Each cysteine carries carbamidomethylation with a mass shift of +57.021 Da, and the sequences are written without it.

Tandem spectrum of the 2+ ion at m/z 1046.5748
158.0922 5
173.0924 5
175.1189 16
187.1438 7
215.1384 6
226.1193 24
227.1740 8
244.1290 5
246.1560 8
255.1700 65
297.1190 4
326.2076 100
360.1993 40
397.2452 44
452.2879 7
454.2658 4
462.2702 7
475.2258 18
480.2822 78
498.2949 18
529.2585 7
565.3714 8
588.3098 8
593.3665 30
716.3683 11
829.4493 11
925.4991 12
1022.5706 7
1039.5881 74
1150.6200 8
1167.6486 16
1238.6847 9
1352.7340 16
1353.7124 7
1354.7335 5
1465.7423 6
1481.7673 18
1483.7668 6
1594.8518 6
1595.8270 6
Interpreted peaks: y1 +R at 175.1189, y2 +A at 246.1560, y3 +N at 360.1993, y4 +D at 475.2258, y5 +I at 588.3098, y6 +Q at 716.3683, y7 +L at 829.4493, y9 +PI at 1039.5881, y10 +Q at 1167.6486, y11 +A at 1238.6847, y12 +N at 1352.7340, y13 +E at 1481.7673, y14 +I at 1594.8518, b2 +(+27.99)-II at 255.1700, b3 +A at 326.2076, b4 +A at 397.2452, b5 +T at 498.2949, b9 at 925.4991, b11 +QP at 1150.6200, y1-NH3 at 158.0922, y9-NH3 at 1022.5706, b5-H2O at 480.2822, b6-H2O at 593.3665, a2 at 227.1740, int AT at 173.0924, int TI-CO at 187.1438, int TI at 215.1384, int QP at 226.1193, int AAT at 244.1290, int QPIL at 452.2879, int PILQI at 565.3714
Top candidate: (+27.99)-IIAATIENAQPILQIDNAR [0.90]
Mods: formylation on the N-terminus
Molecular formula: C91H154N26O30
Theoretical neutral mass: 2091.1324 Da
Precursor error: +1.3 ppm
Intensity explained: 93%
Bonds covered: 17 of 18
Organism: Homo sapiens
Precursor neutral mass: 2091.135 Da

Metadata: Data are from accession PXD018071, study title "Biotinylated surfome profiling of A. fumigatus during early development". The analysed material came from Aspergillus fumigatus CEA10. Sample conditions: strain: CEA10; extract: SDS buffer extract. The protease here was trypsin. Acquisition instrument: Q Exactive HF.